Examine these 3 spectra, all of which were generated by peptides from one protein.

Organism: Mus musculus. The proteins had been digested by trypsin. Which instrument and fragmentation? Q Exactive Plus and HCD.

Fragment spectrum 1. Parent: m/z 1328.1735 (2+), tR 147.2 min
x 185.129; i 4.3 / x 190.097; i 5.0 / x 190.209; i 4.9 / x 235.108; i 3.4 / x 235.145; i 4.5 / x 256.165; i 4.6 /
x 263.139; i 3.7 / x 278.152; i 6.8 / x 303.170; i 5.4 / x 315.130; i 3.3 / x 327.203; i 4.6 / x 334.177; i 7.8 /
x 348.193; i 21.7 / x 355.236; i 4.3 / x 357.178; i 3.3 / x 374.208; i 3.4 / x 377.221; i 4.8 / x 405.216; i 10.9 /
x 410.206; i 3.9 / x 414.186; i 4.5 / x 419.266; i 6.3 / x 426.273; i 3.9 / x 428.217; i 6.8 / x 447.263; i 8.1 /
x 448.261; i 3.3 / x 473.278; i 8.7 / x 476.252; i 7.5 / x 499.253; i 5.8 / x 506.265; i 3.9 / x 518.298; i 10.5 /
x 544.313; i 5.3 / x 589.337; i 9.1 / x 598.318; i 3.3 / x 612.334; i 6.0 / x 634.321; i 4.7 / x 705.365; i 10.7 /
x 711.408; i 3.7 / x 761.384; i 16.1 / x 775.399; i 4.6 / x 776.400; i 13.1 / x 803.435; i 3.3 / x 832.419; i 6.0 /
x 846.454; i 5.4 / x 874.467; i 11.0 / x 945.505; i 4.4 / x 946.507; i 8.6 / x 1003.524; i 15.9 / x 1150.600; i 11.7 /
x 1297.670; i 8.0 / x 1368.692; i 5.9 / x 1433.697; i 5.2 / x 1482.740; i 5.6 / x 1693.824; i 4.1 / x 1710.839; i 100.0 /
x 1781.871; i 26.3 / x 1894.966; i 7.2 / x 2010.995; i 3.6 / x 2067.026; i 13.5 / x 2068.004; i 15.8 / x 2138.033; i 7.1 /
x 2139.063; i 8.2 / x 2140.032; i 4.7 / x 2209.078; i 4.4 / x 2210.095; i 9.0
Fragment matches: b2 at 185.129, int. AY at 235.108, int. YV-CO at 235.145, int. LAA at 256.165, int. YV at 263.139, y2 at 278.152, int. AAGD at 315.130, int. AYV at 334.177, b3 at 348.193, int. QEV at 357.178, y3 at 377.221, int. AYVA at 405.216, a4 at 419.266, int. AQEV at 428.217, b4 at 447.263, y4 at 506.265, b5 at 518.298, b6 at 589.337, y5 at 634.321, y6 at 705.365, b8 at 761.384, y7 at 776.400, b9 at 874.467, b10 at 945.505, y9 at 946.507, y10 at 1003.524, y11 at 1150.600, y12 at 1297.670, y13 at 1368.692, y14 at 1482.740, y16-NH3 at 1693.824, y16 at 1710.839, y17 at 1781.871, y18 at 1894.966, y20 at 2067.026, y21 at 2138.033, y22 at 2209.078, y22 M+1 at 2210.095
Top candidate: LAYVAAGDLAPMNAFFGGLAAQEVMK 0.99

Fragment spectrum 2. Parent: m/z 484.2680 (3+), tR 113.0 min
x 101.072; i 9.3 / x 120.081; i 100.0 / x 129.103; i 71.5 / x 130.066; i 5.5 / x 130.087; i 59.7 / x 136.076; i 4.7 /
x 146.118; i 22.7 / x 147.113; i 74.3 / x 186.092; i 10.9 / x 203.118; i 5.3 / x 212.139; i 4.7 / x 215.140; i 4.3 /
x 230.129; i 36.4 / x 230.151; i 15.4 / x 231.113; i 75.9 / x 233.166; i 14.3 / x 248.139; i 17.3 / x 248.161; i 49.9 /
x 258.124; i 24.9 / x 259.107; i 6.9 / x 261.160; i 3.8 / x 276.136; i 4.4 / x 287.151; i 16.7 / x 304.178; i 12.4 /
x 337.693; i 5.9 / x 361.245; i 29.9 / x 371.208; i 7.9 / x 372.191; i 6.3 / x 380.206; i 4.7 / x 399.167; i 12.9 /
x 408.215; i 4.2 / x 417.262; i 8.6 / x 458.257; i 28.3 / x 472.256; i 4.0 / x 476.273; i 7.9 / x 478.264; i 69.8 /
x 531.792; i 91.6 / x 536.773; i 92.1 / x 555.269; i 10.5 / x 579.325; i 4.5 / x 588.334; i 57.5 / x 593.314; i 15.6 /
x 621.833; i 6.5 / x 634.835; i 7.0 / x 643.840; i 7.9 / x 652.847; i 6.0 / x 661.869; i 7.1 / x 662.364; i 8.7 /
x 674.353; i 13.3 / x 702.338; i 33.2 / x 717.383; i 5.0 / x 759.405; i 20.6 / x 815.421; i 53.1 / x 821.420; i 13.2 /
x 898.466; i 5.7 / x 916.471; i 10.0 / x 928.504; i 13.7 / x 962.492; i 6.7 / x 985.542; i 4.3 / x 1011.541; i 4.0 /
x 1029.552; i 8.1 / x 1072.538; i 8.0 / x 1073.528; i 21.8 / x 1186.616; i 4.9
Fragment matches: a1 at 101.072, imm(F) at 120.081, y1-H2O at 129.103, y1-NH3 at 130.087, y1 at 147.113, int. IT at 215.140, y4-NH3(2+) at 230.129, y2-H2O at 230.151, int. FL-CO at 233.166, a2 at 248.139, y2 at 248.161, b2-H2O at 258.124, b2-NH3 at 259.107, int. FL at 261.160, b2 at 276.136, int. FR at 304.178, b5-H2O(2+) at 337.693, y3 at 361.245, b3-H2O at 371.208, b3-NH3 at 372.191, y6(2+) at 380.206, int. PWD at 399.167, int. LFR at 417.262, y7(2+) at 458.257, y4 at 476.273, parent-H2O(3+) at 478.264, y8(2+) at 531.792, b8-H2O(2+) at 536.773, int. RPWD at 555.269, y9-H2O(2+) at 579.325, y9(2+) at 588.334, b9-H2O(2+) at 593.314, b10-H2O(2+) at 643.840, b10(2+) at 652.847, y10(2+) at 661.869, y6 at 759.405, b8-H2O at 1072.538, b8-NH3 at 1073.528, b9-NH3 at 1186.616
Top candidate: QFLFRPWDITK 0.99

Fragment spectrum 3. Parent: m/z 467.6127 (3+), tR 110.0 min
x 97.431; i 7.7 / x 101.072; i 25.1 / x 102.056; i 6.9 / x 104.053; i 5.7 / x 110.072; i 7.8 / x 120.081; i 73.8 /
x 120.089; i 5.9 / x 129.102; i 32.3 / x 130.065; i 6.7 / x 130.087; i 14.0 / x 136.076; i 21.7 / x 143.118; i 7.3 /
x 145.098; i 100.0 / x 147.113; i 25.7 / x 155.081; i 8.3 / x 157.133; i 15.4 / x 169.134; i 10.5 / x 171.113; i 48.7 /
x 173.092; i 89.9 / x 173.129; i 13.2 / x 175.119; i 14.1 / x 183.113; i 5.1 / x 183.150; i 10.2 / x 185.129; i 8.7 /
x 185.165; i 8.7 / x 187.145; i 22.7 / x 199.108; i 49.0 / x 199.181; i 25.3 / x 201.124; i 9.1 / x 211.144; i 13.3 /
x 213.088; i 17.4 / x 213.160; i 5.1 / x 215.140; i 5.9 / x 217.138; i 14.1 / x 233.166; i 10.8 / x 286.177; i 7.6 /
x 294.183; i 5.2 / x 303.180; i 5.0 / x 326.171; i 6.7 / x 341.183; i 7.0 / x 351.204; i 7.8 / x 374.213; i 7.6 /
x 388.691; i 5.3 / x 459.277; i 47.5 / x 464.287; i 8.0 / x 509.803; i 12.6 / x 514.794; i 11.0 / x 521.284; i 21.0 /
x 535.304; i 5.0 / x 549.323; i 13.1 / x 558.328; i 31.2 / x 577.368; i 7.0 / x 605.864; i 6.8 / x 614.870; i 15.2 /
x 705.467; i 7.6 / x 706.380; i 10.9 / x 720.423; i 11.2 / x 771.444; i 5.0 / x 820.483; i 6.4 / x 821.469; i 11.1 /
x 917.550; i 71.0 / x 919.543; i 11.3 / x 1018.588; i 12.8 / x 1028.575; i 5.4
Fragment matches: imm(F) at 120.081, y1-H2O at 129.102, y1-NH3 at 130.087, int. LG-CO at 143.118, a2 at 145.098, y1 at 147.113, b2-H2O at 155.081, int. AL-CO at 157.133, int. LG at 171.113, b2 at 173.092, int. LP-CO at 183.150, int. AL at 185.129, int. PT at 199.108, int. LP at 211.144, int. PD at 213.088, b3 at 286.177, y2 at 294.183, int. PDK at 341.183, y3 at 351.204, y8(2+) at 459.277, y4 at 464.287, y9(2+) at 509.803, y10-H2O(2+) at 549.323, y10(2+) at 558.328, y5 at 577.368, y11-H2O(2+) at 605.864, y11(2+) at 614.870, y6 at 705.467, y8 at 917.550, y9 at 1018.588
Top candidate: TALPTPDKLLGFK 0.99

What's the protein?
Ubiquitin-like modifier-activating enzyme 1 Y (Uba1y, P31254).

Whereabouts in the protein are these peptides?
LAYVAAGDLAPMNAFFGGLAAQEVMK (385-410), QFLFRPWDITK (515-525), TALPTPDKLLGFK (831-843).

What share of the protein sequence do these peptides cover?
Covered residues: 50/1058 (5%).